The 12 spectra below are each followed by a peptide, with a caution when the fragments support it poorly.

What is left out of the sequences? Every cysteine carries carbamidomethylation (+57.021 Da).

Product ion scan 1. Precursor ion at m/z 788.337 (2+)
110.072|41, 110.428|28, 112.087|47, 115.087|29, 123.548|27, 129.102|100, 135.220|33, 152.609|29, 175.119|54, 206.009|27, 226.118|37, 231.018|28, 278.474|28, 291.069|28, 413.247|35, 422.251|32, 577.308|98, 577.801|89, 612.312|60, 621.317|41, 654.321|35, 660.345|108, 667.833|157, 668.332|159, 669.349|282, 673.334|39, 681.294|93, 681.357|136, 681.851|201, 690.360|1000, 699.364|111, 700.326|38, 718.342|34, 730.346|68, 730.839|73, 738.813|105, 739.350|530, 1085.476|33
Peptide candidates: unknown

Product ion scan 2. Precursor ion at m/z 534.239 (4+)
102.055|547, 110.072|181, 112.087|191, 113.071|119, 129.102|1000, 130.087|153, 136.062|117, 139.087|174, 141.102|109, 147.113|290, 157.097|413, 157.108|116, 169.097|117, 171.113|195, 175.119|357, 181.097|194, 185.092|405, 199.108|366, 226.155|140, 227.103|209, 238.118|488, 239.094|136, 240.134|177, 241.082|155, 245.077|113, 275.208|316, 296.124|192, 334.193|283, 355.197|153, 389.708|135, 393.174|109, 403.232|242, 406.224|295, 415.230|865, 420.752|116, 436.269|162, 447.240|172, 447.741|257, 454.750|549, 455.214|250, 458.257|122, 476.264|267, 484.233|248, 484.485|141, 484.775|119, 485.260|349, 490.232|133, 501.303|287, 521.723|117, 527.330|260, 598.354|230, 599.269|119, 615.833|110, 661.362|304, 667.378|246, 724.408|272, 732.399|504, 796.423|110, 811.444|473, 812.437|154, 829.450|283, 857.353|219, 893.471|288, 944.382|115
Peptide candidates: none found

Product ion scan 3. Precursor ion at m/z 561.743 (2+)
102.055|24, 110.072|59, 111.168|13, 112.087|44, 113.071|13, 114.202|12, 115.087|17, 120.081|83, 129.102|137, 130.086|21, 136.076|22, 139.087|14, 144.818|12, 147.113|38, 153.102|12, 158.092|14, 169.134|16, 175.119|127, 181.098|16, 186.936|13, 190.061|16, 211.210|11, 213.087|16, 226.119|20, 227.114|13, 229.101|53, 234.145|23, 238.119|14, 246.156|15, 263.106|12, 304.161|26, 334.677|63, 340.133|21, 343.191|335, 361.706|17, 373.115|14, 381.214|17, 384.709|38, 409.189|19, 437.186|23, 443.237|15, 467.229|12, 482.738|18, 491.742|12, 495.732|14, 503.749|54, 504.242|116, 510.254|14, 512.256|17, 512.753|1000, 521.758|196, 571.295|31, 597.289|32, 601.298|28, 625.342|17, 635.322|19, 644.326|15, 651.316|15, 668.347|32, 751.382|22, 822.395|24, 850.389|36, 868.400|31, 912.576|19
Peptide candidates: no reliable match

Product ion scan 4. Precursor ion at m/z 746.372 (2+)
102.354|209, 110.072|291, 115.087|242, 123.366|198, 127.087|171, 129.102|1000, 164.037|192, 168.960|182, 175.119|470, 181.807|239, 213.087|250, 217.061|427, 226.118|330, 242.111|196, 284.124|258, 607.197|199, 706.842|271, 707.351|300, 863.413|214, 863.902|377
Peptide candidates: no peptide assigned

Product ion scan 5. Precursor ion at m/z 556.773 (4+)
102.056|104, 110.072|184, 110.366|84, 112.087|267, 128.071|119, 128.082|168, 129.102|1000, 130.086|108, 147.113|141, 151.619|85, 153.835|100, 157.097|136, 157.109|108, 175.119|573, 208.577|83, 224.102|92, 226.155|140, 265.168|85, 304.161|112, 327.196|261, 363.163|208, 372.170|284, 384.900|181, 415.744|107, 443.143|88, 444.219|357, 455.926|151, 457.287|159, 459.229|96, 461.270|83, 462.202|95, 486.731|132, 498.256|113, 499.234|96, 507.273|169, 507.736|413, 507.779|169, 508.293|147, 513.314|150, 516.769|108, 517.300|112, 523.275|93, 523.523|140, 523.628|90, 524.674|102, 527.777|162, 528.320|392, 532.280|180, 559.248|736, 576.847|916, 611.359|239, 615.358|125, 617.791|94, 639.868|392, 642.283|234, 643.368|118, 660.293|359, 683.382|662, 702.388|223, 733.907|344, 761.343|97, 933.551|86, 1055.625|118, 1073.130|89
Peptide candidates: unidentified

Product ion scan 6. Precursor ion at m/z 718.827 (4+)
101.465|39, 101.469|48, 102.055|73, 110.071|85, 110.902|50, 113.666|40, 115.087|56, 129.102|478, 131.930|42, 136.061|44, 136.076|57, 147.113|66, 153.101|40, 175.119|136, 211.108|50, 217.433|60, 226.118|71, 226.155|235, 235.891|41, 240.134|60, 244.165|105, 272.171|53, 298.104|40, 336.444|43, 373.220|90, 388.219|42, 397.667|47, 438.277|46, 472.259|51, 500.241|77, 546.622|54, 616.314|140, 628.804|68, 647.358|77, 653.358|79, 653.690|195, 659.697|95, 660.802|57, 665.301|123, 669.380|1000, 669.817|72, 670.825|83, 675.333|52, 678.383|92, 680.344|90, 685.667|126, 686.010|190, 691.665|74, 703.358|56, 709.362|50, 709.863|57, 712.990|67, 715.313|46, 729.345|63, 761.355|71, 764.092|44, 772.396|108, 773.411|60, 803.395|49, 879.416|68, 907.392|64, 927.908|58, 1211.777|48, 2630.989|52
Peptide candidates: no confident match

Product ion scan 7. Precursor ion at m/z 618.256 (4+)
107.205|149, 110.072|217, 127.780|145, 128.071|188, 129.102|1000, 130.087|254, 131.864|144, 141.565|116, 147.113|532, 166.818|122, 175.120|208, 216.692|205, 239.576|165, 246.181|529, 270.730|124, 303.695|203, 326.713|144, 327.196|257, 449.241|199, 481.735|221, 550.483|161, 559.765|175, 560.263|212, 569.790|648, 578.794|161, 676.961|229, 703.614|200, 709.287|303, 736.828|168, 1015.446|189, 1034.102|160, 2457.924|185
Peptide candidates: no peptide assigned

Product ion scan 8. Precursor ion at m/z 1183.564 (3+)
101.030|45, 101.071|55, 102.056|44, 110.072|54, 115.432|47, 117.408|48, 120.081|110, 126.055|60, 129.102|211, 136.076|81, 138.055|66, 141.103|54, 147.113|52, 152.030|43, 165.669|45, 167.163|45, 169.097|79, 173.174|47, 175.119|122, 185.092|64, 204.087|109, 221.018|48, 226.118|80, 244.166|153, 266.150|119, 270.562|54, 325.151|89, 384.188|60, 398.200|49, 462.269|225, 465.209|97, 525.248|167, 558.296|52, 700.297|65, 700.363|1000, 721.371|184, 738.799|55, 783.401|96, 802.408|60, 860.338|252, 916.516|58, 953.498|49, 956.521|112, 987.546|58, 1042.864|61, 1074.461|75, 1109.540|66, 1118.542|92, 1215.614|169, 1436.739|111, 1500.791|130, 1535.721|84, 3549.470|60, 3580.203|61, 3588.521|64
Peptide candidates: no peptide assigned

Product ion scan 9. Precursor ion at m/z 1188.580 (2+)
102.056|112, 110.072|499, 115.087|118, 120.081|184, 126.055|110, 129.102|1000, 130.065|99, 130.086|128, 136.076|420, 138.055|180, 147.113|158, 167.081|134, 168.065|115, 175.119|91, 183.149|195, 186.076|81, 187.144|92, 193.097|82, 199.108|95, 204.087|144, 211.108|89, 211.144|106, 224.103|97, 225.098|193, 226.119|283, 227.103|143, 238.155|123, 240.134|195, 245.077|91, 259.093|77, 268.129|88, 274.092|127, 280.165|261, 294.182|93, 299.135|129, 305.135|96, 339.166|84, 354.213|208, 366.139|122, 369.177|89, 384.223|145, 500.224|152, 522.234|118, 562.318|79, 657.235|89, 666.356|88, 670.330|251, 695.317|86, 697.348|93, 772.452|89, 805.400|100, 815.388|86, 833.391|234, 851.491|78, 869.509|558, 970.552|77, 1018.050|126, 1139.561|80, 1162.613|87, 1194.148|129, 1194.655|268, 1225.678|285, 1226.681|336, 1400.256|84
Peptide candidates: no reliable match

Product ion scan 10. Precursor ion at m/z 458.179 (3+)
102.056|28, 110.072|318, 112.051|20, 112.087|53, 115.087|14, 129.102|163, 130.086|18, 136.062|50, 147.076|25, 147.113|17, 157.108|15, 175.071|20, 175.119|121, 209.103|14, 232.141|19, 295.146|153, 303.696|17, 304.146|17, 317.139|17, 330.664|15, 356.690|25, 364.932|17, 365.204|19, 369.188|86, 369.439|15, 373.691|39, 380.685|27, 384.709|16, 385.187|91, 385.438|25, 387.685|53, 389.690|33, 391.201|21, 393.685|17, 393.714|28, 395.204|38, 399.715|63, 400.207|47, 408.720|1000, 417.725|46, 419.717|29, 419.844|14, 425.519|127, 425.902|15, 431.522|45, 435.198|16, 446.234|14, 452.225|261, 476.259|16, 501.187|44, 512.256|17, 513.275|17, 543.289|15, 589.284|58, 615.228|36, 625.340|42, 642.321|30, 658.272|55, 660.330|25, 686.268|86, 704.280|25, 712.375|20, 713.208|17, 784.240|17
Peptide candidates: no confident match

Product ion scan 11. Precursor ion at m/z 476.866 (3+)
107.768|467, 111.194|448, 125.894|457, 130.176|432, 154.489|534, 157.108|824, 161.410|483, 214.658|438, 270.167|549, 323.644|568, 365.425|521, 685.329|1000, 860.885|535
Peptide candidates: no confident match

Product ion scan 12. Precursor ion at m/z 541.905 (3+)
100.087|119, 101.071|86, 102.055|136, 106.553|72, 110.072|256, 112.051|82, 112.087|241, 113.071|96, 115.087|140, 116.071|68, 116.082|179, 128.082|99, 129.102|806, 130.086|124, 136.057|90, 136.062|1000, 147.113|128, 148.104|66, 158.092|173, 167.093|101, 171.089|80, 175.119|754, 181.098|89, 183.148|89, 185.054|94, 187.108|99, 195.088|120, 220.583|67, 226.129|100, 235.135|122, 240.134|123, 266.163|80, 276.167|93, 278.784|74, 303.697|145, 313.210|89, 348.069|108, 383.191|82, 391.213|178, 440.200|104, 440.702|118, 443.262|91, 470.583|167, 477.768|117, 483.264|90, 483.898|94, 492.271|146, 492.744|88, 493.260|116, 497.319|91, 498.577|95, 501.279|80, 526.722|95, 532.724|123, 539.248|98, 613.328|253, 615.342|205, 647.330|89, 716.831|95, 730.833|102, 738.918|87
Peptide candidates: no confident match

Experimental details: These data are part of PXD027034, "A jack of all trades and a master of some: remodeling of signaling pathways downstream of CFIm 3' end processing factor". Sample origin: Homo sapiens. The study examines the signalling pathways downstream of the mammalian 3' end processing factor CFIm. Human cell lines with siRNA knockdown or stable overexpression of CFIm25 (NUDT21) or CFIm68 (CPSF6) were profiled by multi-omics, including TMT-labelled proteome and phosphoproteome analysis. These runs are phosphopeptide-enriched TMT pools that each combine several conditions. Instrument: Q Exactive HF.